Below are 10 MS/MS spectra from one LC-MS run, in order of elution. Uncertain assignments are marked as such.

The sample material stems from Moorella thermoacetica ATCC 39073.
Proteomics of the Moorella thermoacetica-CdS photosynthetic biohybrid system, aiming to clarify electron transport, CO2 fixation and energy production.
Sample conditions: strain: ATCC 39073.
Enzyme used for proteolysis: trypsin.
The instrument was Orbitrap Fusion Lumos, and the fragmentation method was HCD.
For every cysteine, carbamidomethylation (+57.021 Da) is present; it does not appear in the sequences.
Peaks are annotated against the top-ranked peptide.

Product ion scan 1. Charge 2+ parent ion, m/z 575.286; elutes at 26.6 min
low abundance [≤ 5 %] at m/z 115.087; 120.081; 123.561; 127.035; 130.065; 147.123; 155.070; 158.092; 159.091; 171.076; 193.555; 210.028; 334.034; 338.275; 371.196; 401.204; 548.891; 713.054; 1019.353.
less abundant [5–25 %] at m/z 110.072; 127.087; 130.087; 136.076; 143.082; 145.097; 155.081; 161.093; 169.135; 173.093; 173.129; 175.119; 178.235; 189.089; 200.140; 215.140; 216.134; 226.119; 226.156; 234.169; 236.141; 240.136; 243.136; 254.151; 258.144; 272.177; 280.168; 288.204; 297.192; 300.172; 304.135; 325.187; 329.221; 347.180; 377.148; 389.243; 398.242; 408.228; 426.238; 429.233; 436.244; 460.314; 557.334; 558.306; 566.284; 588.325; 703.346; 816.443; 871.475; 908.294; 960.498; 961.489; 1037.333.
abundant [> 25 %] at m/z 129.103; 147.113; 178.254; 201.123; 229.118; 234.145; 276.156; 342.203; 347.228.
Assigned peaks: 175.119 is y1 | 288.204 is y2 | 588.325 is y4 | 703.346 is y5 | 816.443 is y6 | 960.498 is y8 | 189.089 is b2 | 158.092 is y1-NH3 | 171.076 is b2-H2O | 161.093 is a2 | 566.284 is parent-NH3^2 | 110.072 is immonium H | 136.076 is immonium Y
Peptide matches:
1. STGSLDHYLR via the M+1 peak (0.75)
2. something else (0.25)

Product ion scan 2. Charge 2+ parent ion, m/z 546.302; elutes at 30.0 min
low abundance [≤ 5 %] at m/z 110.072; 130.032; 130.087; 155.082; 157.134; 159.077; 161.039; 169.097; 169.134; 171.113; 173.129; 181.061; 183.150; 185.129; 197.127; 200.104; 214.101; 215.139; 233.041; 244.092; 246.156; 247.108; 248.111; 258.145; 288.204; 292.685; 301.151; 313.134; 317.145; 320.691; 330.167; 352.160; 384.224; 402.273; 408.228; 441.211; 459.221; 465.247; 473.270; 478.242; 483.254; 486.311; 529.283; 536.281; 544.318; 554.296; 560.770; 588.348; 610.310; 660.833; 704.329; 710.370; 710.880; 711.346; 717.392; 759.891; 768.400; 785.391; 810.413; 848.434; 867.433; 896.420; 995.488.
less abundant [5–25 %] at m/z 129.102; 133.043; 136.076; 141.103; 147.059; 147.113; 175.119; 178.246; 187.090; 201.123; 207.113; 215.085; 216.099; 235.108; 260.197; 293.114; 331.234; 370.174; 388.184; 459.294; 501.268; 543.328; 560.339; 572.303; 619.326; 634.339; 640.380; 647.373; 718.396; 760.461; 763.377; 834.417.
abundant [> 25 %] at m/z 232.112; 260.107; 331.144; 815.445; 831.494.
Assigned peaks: 147.113 is y1 | 260.197 is y2 | 331.234 is y3 | 402.273 is y4 | 459.294 is y5 | 560.339 is y6 | 647.373 is y7 | 760.461 is y8 | 831.494 is y9 | 260.107 is b2 | 331.144 is b3 | 129.102 is y1-H2O | 130.087 is y1-NH3 | 313.134 is b3-H2O | 133.043 is a1 | 232.112 is a2 | 157.134 is internal AI-CO | 159.077 is internal TG | 171.113 is internal VA | 173.129 is internal IS-CO | 185.129 is internal AI | 200.104 is internal GAA | 201.123 is internal IS | 301.151 is internal TGAA | 317.145 is internal STGA
Peptide matches:
1. CVAISTGAAIK via the M+1 peak (0.99)
Protein match: Putative K(+)-stimulated pyrophosphate-energized sodium pump 1 (hppA1, Q2RIS7)
Residues: 548-558

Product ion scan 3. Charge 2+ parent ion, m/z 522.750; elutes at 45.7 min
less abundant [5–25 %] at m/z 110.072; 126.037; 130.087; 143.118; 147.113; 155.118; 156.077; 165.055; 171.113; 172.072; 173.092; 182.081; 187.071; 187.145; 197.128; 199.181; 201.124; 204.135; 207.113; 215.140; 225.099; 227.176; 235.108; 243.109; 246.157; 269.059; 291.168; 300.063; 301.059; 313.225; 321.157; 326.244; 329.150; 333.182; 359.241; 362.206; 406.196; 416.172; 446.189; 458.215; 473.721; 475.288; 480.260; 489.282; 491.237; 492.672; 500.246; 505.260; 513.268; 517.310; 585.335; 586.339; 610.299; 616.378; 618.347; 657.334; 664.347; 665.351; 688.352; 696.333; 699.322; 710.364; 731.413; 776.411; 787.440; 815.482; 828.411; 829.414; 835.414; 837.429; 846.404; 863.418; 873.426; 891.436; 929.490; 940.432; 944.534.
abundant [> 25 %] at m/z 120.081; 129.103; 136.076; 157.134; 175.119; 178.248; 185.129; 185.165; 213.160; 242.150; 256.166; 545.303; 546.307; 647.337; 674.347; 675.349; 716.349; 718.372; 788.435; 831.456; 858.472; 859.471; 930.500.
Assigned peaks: 175.119 is y1 | 246.157 is y2 | 480.260 is y4 | 696.333 is y6 | 173.092 is a2 | 120.081 is immonium F
Peptide matches:
1. EAFSEFSAR via the M+1 peak (0.60)
2. something else (0.40)

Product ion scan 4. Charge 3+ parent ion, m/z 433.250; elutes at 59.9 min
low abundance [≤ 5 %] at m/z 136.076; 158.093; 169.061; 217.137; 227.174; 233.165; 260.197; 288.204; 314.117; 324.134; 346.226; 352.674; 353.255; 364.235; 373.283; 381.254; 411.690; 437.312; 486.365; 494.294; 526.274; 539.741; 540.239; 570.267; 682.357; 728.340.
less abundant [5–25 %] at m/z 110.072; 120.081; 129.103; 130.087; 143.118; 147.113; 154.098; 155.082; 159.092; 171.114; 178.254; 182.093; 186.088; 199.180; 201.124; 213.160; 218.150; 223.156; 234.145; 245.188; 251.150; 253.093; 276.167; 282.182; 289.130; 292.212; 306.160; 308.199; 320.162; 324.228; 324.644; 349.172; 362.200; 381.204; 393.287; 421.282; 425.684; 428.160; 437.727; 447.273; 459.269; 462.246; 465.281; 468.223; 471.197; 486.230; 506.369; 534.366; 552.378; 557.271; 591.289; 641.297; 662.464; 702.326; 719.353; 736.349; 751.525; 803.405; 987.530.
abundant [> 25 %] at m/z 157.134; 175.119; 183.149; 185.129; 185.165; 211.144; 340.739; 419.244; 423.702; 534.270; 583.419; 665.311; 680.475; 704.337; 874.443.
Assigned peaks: 147.113 is y1 | 234.145 is y2 | 349.172 is y3 | 486.230 is y4 | 557.271 is y5 | 704.337 is y6 | 352.674 is y6^2 | 803.405 is y7 | 874.443 is y8 | 437.727 is y8^2 | 987.530 is y9 | 362.200 is y10^3 | 213.160 is b2 | 129.103 is y1-H2O | 130.087 is y1-NH3 | 468.223 is y4-H2O | 540.239 is y5-NH3 | 185.165 is a2 | 282.182 is internal PIA | 324.228 is internal LPI | 471.197 is internal FAHD | 110.072 is immonium H | 120.081 is immonium F
Peptide matches:
1. VLPIAVFAHDSK via the M+1 peak (0.99)

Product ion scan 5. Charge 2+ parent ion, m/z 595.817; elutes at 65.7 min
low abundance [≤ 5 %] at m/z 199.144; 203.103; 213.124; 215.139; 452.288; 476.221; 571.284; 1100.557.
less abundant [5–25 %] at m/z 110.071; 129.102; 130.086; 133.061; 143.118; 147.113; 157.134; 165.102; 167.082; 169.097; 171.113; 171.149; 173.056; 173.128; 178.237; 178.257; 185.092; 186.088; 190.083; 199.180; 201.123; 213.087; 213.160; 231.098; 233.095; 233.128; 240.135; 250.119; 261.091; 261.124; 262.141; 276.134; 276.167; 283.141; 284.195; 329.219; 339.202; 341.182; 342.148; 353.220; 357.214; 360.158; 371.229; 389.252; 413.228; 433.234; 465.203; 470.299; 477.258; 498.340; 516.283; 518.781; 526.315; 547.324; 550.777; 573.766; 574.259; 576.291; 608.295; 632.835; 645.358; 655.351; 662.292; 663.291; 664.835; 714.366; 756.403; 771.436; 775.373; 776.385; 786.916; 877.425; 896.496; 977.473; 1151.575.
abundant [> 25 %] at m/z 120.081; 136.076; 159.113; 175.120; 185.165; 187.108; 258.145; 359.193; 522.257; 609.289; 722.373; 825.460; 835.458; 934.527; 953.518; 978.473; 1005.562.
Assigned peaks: 175.120 is y1 | 476.221 is y3 | 662.292 is y5 | 775.373 is y6 | 977.473 is y8 | 213.160 is b2 | 185.165 is a2 | 663.291 is y5 M+1 | 978.473 is y8 M+1
Peptide matches:
1. LVTTLGEWDR via the M+1 peak (0.65)
2. something else (0.35)

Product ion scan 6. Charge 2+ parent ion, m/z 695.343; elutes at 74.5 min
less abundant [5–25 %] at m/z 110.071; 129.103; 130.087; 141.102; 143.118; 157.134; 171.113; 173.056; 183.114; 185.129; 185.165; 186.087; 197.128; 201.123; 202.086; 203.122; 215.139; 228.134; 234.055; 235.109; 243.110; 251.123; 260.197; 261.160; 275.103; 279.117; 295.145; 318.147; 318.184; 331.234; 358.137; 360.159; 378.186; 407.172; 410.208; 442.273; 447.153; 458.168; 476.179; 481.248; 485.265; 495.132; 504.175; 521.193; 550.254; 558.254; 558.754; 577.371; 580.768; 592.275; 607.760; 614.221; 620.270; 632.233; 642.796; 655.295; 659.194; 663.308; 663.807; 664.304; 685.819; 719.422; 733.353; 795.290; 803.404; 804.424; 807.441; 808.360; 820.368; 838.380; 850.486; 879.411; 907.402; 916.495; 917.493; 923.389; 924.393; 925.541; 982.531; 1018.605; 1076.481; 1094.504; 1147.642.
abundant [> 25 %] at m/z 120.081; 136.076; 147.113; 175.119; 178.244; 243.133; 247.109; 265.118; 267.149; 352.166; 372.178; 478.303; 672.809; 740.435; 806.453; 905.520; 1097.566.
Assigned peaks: 147.113 is y1 | 260.197 is y2 | 331.234 is y3 | 478.303 is y4 | 577.371 is y5 | 740.435 is y6 | 982.531 is y9 | 1097.566 is y10 | 129.103 is y1-H2O | 130.087 is y1-NH3 | 275.103 is b2-H2O | 447.153 is b4-H2O | 504.175 is b5-H2O | 632.233 is b6-H2O | 795.290 is b7-H2O | 265.118 is a2 | 243.110 is internal GGQ | 318.184 is internal VFA | 358.137 is internal N(deam)GGQ | 410.208 is internal YVF | 481.248 is internal YVFA | 120.081 is immonium F | 136.076 is immonium Y
Peptide matches:
1. EYN(deam)GGQYVFAIK (0.90)

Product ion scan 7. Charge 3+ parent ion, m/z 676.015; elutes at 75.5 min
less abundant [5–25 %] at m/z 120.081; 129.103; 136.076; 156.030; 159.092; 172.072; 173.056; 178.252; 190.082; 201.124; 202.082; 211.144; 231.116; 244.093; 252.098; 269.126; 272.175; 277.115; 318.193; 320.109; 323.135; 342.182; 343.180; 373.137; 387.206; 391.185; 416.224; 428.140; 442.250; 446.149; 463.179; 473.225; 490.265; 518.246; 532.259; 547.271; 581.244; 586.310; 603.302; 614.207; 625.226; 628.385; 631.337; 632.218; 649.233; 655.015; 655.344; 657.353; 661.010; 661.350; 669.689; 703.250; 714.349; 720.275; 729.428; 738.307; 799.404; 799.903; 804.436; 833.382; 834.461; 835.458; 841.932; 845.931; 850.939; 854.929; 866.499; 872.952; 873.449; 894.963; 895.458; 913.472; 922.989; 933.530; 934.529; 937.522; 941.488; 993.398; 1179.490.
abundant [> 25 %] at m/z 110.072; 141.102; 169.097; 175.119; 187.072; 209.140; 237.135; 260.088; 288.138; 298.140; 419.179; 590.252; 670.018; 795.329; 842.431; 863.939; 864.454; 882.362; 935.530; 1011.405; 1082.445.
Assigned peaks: 175.119 is y1 | 804.436 is y8 | 941.488 is y9 | 714.349 is y13^2 | 799.404 is y15^2 | 854.929 is y16-NH3^2 | 873.449 is b16-H2O^2 | 272.175 is a2 | 669.689 is parent-H2O^3 | 110.072 is immonium H | 120.081 is immonium F | 159.092 is immonium W | 670.018 is parent-H2O^3 M+1 | 799.903 is y15^2 M+1
Peptide matches:
1. LWQAVMAFHHGDGLLSSR via the M+1 peak (0.30)
2. something else (0.70)

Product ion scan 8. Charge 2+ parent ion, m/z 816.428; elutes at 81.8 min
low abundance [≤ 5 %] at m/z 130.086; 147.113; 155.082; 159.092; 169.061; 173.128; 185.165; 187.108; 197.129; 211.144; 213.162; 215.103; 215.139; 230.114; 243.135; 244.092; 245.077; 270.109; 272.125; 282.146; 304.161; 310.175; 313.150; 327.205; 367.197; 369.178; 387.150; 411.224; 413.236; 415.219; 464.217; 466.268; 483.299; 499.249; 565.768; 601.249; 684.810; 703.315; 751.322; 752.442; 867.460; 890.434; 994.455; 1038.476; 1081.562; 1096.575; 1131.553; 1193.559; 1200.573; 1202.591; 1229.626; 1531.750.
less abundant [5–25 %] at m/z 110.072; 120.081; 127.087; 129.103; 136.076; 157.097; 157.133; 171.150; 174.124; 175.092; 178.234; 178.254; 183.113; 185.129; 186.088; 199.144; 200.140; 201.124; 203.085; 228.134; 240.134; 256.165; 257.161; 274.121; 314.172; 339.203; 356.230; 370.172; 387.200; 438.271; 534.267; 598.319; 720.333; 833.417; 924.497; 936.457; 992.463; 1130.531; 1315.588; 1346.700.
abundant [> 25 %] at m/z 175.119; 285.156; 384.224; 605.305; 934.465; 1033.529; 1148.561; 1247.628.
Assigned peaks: 175.119 is y1 | 387.200 is y3 | 534.267 is y4 | 605.305 is y5 | 720.333 is y6 | 833.417 is y7 | 934.465 is y8 | 1033.529 is y9 | 1148.561 is y10 | 1247.628 is y11 | 1346.700 is y12 | 157.097 is b2 | 285.156 is b3 | 384.224 is b4 | 598.319 is b6 | 370.172 is y3-NH3 | 1229.626 is y11-H2O | 367.197 is b4-NH3 | 466.268 is b5-NH3 | 129.103 is a2 | 257.161 is a3 | 356.230 is a4 | 171.150 is internal VV-CO | 173.128 is internal VT-CO | 183.113 is internal VT-H2O | 186.088 is internal GQ | 187.108 is internal VD-CO | 197.129 is internal TI-H2O | 199.144 is internal VV | 200.140 is internal QV-CO | 201.124 is internal VT | 215.103 is internal VD | 215.139 is internal TI | 228.134 is internal QV | 314.172 is internal VVD | 327.205 is internal QVV | 415.219 is internal VDVT | 120.081 is immonium F
Peptide matches:
1. VGQVVDVTIDAFPDR via the M+1 peak (0.99)

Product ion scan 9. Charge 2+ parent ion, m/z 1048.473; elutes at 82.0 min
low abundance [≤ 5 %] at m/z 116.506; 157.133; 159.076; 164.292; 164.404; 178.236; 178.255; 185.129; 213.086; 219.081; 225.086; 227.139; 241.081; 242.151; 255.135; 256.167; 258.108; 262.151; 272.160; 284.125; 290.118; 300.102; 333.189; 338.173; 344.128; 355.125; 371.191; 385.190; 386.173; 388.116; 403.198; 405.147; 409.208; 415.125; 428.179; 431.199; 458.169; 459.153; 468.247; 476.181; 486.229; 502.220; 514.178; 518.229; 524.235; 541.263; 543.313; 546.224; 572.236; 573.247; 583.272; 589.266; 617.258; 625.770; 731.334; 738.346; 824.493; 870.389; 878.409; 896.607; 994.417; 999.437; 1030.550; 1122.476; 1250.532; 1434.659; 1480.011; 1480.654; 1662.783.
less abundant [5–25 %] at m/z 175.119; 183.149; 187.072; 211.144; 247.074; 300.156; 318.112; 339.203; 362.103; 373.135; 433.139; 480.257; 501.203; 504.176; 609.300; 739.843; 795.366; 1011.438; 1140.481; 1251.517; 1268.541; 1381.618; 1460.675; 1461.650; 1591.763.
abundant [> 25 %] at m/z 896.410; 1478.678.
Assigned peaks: 175.119 is y1 | 262.151 is y2 | 333.189 is y3 | 480.257 is y4 | 609.300 is y5 | 738.346 is y6 | 795.366 is y7 | 896.410 is y8 | 1011.438 is y9 | 1140.481 is y10 | 1268.541 is y11 | 1381.618 is y12 | 1478.678 is y13 | 739.843 is y13^2 | 1591.763 is y14 | 1662.783 is y15 | 187.072 is b2 | 318.112 is b3 | 433.139 is b4 | 504.176 is b5 | 617.258 is b6 | 878.409 is y8-H2O | 994.417 is y9-NH3 | 1122.476 is y10-H2O | 1250.532 is y11-H2O | 1251.517 is y11-NH3 | 625.770 is y11-H2O^2 | 1460.675 is y13-H2O | 1461.650 is y13-NH3 | 731.334 is y13-NH3^2 | 300.102 is b3-H2O | 415.125 is b4-H2O | 159.076 is a2 | 290.118 is a3 | 405.147 is a4 | 476.181 is a5 | 589.266 is a6 | 157.133 is internal AL-CO | 183.149 is internal LP-CO | 185.129 is internal AL | 211.144 is internal LP | 219.081 is internal DM-CO | 242.151 is internal LQ | 247.074 is internal DM | 258.108 is internal QE | 300.156 is internal DAL | 339.203 is internal PLQ | 355.125 is internal QED-H2O | 362.103 is internal DMD | 371.191 is internal LQE | 373.135 is internal QED | 431.199 is internal MDAL | 468.247 is internal PLQE | 583.272 is internal PLQED
Peptide matches:
1. ADMDALPLQEDTGEEFASR via the M+1 peak (0.99)

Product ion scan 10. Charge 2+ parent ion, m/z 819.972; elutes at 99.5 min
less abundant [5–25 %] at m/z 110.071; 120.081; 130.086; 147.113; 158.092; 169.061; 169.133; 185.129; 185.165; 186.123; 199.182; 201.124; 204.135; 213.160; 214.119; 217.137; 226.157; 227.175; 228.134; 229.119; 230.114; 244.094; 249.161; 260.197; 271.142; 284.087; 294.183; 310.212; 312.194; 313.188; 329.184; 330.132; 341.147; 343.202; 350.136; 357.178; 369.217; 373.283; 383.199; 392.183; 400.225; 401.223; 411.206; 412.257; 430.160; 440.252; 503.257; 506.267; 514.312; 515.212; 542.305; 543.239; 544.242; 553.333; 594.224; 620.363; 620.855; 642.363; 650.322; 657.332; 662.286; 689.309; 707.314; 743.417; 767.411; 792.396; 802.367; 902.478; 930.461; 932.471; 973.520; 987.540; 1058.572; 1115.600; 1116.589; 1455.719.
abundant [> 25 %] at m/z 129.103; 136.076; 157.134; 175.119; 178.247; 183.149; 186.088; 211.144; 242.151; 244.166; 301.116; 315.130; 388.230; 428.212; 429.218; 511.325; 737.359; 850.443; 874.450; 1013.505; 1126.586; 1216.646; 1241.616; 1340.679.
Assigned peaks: 147.113 is y1 | 244.166 is y2 | 511.325 is y5 | 642.363 is y6 | 743.417 is y7 | 874.450 is y8 | 987.540 is y9 | 1058.572 is y10 | 1115.600 is y11 | 1216.646 is y12 | 213.160 is b2 | 310.212 is b3 | 129.103 is y1-H2O | 130.086 is y1-NH3 | 226.157 is y2-H2O | 429.218 is y8-NH3^2 | 185.165 is a2
Peptide matches:
1. IVPITGAIMTMPGLPK (0.99)